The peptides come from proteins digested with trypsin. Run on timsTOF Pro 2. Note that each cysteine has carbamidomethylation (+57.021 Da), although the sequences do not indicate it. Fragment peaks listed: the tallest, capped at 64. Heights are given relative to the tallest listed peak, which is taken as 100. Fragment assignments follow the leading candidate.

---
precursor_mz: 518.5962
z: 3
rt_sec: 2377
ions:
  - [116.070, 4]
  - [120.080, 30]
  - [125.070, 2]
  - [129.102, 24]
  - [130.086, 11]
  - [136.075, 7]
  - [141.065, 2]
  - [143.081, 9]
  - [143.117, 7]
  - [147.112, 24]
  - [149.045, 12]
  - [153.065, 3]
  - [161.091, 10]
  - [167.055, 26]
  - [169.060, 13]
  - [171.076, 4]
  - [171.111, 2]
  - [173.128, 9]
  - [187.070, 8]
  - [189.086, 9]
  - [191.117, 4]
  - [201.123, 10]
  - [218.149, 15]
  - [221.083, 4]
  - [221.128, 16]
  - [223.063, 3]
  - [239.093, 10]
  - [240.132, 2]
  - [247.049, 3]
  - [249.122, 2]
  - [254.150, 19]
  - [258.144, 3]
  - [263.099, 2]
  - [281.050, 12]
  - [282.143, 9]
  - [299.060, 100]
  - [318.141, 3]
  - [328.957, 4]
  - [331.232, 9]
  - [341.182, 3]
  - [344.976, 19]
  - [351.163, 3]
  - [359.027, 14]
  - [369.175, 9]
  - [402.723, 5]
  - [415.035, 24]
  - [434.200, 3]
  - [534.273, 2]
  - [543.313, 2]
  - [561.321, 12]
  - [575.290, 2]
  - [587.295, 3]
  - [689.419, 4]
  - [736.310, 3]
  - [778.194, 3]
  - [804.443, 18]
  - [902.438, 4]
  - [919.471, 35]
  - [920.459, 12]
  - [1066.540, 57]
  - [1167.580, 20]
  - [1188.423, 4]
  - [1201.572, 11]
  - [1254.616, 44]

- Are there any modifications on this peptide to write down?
  None.

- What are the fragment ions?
  120.080 = imm F, 129.102 = y1-18, 130.086 = y1-17, 143.117 = int GL-28, 147.112 = y1, 161.091 = int ST-28, 169.060 = b2-18, 171.076 = int ST-18, 171.111 = int GL, 187.070 = b2, 189.086 = int ST, 201.123 = y2-17, 218.149 = y2, 221.128 = int TF-28, 240.132 = int GLS-18, 249.122 = int TF, 258.144 = int GLS, 263.099 = int FD, 282.143 = b3-18, 331.232 = y3, 369.175 = b4-18, 402.723 = y7(2+), 543.313 = y5-18, 561.321 = y5, 575.290 = y10-18(2+), 689.419 = y6, 804.443 = y7, 902.438 = y8-17, 919.471 = y8, 1066.540 = y9, 1167.580 = y10, 1254.616 = y11

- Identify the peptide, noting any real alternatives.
  EGLSTFDDKTELAK (confident, 99%)

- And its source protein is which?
  Jacalin-type lectin domain-containing protein (GSPATT00010996001, A0CVL1), residues 15 to 28.